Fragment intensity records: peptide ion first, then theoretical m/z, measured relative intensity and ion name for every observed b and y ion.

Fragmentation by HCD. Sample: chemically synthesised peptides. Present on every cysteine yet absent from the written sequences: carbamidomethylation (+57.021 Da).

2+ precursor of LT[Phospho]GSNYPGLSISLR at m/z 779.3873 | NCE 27
175.119:2 y1+
288.203:1 y2+
295.105:2 b2+
352.127:2 b3+
375.235:6 y3+
421.758:2 y8++
439.159:2 b4+
488.319:3 y4+
503.290:1 y9++
553.202:3 b5+
575.351:11 y5+
688.435:1 y6+
716.265:5 b6+
745.457:6 y7+
842.509:100 y8+
1005.573:11 y9+
1119.616:6 y10+
1206.648:2 y11+
1263.669:5 y12+

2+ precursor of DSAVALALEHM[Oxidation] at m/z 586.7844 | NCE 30
166.053:4 y1+
203.066:12 b2+
274.103:66 b3+
303.112:44 y2+
373.172:33 b4+
432.155:16 y3+
444.209:22 b5+
450.236:2 y8++
545.239:27 y4+
557.293:9 b6+
616.276:54 y5+
628.330:4 b7+
729.360:51 y6+
800.397:100 y7+
899.466:24 y8+
970.503:8 y9+

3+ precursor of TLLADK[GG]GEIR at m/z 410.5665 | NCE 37
175.119:32 y1+
215.139:32 b2+
288.203:57 y2+
328.223:1 b3+
358.706:5 y5++
416.220:3 y6++
417.246:11 y3+
474.267:100 y4+
716.405:31 y5+
831.432:29 y6+
902.469:28 y7+
1015.553:1 y8+

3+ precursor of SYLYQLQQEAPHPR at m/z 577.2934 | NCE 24
175.119:9 y1+
251.103:69 b2+
253.645:5 y4++
272.172:18 y2+
289.164:3 y5++
353.685:2 y6++
364.187:32 b3+
417.714:3 y7++
481.744:9 y8++
506.283:22 y4+
527.250:6 b4+
538.286:31 y9++
577.320:96 y5+
602.315:43 y10++
655.309:4 b5+
683.847:100 y11++
706.363:8 y6+
740.389:83 y12++
768.393:4 b6+
834.422:12 y7+
896.451:2 b7+
962.480:7 y8+
1075.564:6 y9+

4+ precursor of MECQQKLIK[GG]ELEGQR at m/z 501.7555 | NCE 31
175.119:11 y1+
261.090:21 b2+
301.666:3 y5++
303.178:4 y2+
360.199:73 y3+
403.170:2 b6++
421.121:4 b3+
459.712:5 b7++
487.257:22 y7++
489.242:100 y4+
516.254:2 b8++
528.634:1 y12+++
543.799:12 y8++
549.180:3 b4+
581.977:19 y13+++
602.326:51 y5+
624.991:8 y14+++
637.323:5 b9++
664.388:9 y10++
677.238:4 b5+
728.418:6 y11++
731.368:34 y6+
758.387:2 b11++
792.447:6 y12++
805.333:3 b6+
872.462:3 y13++
918.417:7 b7+
973.506:12 y7+
1031.501:4 b8+

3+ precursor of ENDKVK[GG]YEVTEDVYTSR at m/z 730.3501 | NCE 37
175.119:32 y1+
244.093:8 b2+
262.151:7 y2+
363.199:20 y3+
526.262:66 y4+
535.262:12 y9++
586.283:19 b5+
625.330:89 y5+
740.357:73 y6+
828.421:14 b6+
869.400:57 y7+
970.448:100 y8+
991.484:10 b7+
1069.516:39 y9+
1120.527:7 b8+
1198.559:15 y10+

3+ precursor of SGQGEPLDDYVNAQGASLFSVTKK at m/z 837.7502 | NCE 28
145.061:7 b2+
147.113:2 y1+
273.119:13 b3+
275.208:2 y2+
330.141:10 b4+
376.255:7 y3+
459.183:17 b5+
475.324:2 y4+
519.303:2 y10++
562.356:7 y5+
583.332:1 y11++
618.851:2 y12++
669.320:2 b7+
675.872:4 y13++
709.424:8 y6+
725.407:3 y14++
806.938:5 y15++
822.508:4 y7+
864.452:4 y16++
899.374:2 b9+
909.540:9 y8+
921.965:7 y17++
978.507:5 y18++
980.578:4 y9+
1027.034:100 y19++
1037.599:23 y10+
1062.438:2 b10+
1091.555:3 y20++
1120.066:16 y21++
1161.506:1 b11+
1165.658:9 y11+
1236.695:8 y12+
1275.549:1 b12+
1350.738:15 y13+
1449.806:4 y14+
1612.869:2 y15+

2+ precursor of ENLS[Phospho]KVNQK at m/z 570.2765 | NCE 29
147.113:76 y1+
244.093:50 b2+
275.171:25 y2+
389.214:100 y3+
488.283:60 y4+
505.755:31 y8++
616.378:35 y5+
783.376:31 y6+
896.460:37 y7+